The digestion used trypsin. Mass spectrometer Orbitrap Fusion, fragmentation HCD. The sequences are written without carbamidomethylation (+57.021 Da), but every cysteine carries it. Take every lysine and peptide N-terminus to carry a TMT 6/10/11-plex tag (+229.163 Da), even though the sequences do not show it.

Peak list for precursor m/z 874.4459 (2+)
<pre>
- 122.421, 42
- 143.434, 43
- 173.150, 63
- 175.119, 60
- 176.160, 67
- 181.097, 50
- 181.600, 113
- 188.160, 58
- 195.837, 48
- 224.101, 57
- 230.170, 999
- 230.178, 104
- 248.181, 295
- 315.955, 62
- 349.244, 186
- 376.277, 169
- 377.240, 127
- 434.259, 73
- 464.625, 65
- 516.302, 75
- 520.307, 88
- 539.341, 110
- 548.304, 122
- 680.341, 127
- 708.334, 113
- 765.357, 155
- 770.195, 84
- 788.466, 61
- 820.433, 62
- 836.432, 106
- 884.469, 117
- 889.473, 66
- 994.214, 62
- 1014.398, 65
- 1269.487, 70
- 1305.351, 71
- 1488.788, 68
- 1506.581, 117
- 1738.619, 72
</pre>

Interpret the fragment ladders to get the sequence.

Converting the precursor at m/z 874.4459 (2+) to neutral mass gives 1746.877 Da.

From a start of water plus a proton (19.018), the y ions read from the C-terminal end:
y1 376.277: +357.259 = K(+229.16)
y2 539.341: +163.064 = Y
y? 884.469: +345.128 = a gap that this step does not resolve
Gap from the last y ion to MH+: 863.42 = a gap that this step does not resolve

With a proton (1.007) as the starting point, the b ladder from the N-terminus reads:
b1 377.240: +376.233 = F with the terminal +229.16
b2 434.259: +57.019 = G
b3 548.304: +114.045 = N
b4 708.334: +160.030 = C(+57.02)
b5 765.357: +57.023 = G

The complement of y 884.469 lies 99.07 from b 765.357: V

That gives FGNCGV{345.128}YK; these steps do not settle the rest.

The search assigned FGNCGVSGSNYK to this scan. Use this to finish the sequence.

Gap 345.128 -> SGSN (345.128)
Whole peptide: calculated 1746.876 Da, measured 1746.877.

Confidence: 0.99
Peak assignments:
| m/z | ion |
|---|---|
| 376.28 | y1 |
| 539.34 | y2 |
| 884.47 | y6 |
| 377.24 | b1 |
| 434.26 | b2 |
| 548.30 | b3 |
| 708.33 | b4 |
| 765.36 | b5 |
| 349.24 | a1 |
| 520.31 | a3 |
| 680.34 | a4 |
| 230.17 | whole tag |